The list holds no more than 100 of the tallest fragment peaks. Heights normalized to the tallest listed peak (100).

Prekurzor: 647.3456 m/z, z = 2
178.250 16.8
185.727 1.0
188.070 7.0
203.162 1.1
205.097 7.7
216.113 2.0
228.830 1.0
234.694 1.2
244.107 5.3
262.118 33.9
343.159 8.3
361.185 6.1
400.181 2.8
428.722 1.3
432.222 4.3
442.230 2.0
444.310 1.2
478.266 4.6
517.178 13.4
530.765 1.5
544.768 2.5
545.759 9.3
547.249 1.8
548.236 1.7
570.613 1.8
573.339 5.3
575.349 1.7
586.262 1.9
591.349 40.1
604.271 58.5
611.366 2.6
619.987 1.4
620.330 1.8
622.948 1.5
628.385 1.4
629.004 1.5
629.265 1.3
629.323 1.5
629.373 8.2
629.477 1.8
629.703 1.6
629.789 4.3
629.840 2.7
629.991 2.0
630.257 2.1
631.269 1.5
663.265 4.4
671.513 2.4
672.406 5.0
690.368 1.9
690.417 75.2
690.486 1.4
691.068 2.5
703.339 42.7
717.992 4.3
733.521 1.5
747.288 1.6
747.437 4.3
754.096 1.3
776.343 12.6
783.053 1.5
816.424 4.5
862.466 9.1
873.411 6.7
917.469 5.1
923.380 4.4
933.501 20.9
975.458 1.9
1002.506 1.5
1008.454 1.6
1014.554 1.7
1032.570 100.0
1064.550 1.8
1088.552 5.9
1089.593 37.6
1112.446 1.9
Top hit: KTFTIVGDAVGW [very strong, 99%]
Elemental formula: C61H92N14O17
Monoisotopic mass: 1292.6765 Da
Matched intensity: 74%
Bond coverage: 9 of 11
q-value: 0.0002
Order not shown by the fragments: K1-F3
Identified fragments: 205.097 (y1) | 244.107 (y2-H2O) | 262.118 (y2) | 343.159 (internal VGDA) | 361.185 (y3) | 432.222 (y4) | 478.266 (b4) | 547.249 (y5) | 573.339 (b5-H2O) | 586.262 (y6-H2O) | 591.349 (b5) | 604.271 (y6) | 672.406 (b6-H2O) | 690.417 (b6) | 703.339 (y7) | 747.437 (b7) | 816.424 (y8) | 862.466 (b8) | 917.469 (y9) | 933.501 (b9) | 1014.554 (b10-H2O) | 1032.570 (b10) | 1089.593 (b11)
Another precursor seems to contribute: PTDYADIM(ox)MGY (2+), giving 517.178 (y4) | 548.236 (b5) | 630.257 (y5) | 663.265 (b6) | 776.343 (b7) | 923.380 (b8)

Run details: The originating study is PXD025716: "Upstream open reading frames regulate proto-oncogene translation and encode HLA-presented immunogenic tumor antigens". The origin of the sample is Homo sapiens. Experimental condition: material: CD34-enriched hematopoietic progenitor cells from mobilized blood; clinical group: benign (no hematological malignancy); extract: HLA class I peptides (W6/32 immunoaffinity); method: nano-LC-MS/MS, Orbitrap Fusion Lumos, CID, positive. Proteolytic digestion was not part of the sample preparation. Fragmentation was carried out by CID.